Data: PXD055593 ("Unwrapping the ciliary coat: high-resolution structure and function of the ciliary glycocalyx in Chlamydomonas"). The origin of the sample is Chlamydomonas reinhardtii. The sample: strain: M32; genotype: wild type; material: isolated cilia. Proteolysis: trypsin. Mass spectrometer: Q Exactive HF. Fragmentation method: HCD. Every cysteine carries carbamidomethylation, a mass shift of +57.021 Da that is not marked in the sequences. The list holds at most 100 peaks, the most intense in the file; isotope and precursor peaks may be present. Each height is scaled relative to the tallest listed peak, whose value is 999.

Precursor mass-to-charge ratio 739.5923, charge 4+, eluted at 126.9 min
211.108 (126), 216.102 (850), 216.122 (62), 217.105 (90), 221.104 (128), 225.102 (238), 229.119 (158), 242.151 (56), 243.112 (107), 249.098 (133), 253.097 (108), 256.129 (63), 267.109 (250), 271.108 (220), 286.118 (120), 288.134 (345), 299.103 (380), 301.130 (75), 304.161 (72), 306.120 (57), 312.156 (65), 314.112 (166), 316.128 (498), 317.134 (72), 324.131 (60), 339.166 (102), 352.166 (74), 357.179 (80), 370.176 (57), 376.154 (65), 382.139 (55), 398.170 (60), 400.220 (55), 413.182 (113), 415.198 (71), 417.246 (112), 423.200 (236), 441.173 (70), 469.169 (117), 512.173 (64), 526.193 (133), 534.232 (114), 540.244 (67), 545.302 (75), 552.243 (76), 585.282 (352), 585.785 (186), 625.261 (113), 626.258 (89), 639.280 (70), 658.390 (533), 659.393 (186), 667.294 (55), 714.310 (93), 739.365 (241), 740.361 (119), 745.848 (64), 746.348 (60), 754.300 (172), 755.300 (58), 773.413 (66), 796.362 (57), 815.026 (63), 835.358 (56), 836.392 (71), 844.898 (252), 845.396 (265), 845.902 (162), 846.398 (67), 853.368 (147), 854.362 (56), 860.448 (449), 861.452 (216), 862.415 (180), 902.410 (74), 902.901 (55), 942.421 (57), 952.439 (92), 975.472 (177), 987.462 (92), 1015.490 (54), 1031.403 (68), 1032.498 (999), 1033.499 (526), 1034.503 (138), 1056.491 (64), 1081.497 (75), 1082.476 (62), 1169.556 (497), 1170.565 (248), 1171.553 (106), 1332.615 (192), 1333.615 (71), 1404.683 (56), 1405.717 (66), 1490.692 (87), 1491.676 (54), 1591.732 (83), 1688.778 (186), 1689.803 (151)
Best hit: WEVVSDEHGIDPTGTYHGDSDLQLER (prob. 99%)
Mass error: +2.8 ppm; Bond coverage: 17 of 25; From protein: Tubulin beta-1/beta-2 chain (TUBB1, P04690); Protein positions: 21-46; Order taken from the database: W1-E2, V4-H8, G9-I10, G14-T15, E25-R26
Peak identities: 211.108 = int(EV-H2O) | 229.119 = int(EV) | 242.151 = int(LQ) | 249.098 = int(EH-H2O) | 256.129 = int(PTG) | 267.109 = int(EH) | 288.134 = a2 | 301.130 = int(YH) | 304.161 = y2 | 306.120 = int(EHG-H2O) | 316.128 = b2 | 317.134 = b2+i | 324.131 = int(EHG) | 357.179 = int(DLQ) | 382.139 = int(DEH) | 400.220 = y3-NH3 | 415.198 = b3 | 417.246 = y3 | 423.200 = int(HGID) | 469.169 = int(SDEH) | 545.302 = y4 | 585.282 = y10(2+) | 585.785 = y10(2+)+i | 658.390 = y5 | 659.393 = y5+i | 745.848 = y13(2+) | 746.348 = y13(2+)+i | 773.413 = y6 | 796.362 = y14(2+) | 836.392 = y15-NH3(2+) | 844.898 = y15(2+) | 845.396 = y15(2+)+i | 845.902 = y15(2+)+2i | 846.398 = y15(2+)+3i | 860.448 = y7 | 861.452 = y7+i | 902.410 = y16(2+) | 975.472 = y8 | 987.462 = y18(2+) | 1032.498 = y9 | 1033.499 = y9+i | 1034.503 = y9+2i | 1169.556 = y10 | 1170.565 = y10+i | 1332.615 = y11 | 1333.615 = y11+i | 1490.692 = y13 | 1591.732 = y14 | 1688.778 = y15